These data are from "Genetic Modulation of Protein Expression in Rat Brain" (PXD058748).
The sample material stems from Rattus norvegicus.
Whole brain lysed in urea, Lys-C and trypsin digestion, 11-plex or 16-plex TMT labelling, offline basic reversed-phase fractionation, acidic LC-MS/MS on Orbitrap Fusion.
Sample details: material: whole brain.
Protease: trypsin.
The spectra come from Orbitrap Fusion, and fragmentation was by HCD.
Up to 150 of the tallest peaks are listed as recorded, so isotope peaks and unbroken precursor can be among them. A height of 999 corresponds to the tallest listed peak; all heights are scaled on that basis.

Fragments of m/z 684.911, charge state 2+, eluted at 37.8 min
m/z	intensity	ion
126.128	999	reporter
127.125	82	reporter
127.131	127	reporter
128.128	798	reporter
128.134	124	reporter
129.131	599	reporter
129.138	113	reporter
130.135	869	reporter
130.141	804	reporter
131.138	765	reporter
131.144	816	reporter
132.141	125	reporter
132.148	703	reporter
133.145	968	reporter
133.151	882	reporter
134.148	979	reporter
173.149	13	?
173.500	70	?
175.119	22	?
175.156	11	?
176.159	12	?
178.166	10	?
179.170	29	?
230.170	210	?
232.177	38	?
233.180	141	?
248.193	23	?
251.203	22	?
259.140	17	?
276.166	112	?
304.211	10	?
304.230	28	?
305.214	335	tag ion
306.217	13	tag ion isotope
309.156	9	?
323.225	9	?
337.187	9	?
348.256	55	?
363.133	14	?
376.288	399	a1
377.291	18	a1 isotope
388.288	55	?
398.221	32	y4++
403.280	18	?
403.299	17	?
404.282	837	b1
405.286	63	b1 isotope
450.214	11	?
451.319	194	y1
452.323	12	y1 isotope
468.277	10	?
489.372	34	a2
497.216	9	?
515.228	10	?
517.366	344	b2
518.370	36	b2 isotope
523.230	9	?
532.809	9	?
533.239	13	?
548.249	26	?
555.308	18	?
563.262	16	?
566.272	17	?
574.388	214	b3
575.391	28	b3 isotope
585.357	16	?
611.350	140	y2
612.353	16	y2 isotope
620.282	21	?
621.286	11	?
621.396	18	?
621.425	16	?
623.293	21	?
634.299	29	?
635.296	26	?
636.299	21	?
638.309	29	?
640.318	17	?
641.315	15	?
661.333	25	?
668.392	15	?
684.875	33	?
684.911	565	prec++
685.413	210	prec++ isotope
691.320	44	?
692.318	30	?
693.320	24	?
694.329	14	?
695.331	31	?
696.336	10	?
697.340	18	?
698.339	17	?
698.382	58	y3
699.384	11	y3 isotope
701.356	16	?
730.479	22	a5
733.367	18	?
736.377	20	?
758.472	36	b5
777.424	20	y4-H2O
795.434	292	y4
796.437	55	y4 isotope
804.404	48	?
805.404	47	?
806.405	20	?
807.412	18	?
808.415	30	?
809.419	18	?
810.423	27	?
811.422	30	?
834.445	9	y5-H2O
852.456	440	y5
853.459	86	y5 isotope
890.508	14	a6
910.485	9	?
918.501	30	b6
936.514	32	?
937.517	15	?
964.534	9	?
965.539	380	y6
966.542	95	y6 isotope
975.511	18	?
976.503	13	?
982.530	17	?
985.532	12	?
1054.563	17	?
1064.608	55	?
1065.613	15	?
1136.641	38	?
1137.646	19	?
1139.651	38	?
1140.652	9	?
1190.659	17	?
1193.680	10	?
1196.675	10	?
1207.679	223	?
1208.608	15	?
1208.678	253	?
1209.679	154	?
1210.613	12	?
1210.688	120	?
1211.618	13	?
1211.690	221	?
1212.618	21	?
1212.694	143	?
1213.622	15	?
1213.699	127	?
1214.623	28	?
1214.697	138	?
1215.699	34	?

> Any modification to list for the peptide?
Yes, record a TMTpro tag on the N-terminus, carbamidomethylation on C6 and a TMTpro tag on K7.

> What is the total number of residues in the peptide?
Residues: 7.

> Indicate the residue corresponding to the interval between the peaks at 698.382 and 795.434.
The two peaks differ by 97.052; this matches proline (P), residue mass 97.053.

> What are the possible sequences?
[TMTpro]-VLGPSC[Carbamidomethyl]K[TMTpro] 99%

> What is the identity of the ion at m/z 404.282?
m/z 404.282 is b1: the first residue (V), charge 1+.

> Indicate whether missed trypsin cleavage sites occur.
Missed sites: 0.

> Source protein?
Gamma-adducin (Add3, Q62847), residues 281 to 287.

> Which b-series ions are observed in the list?
b1, b2, b3, b5 and b6.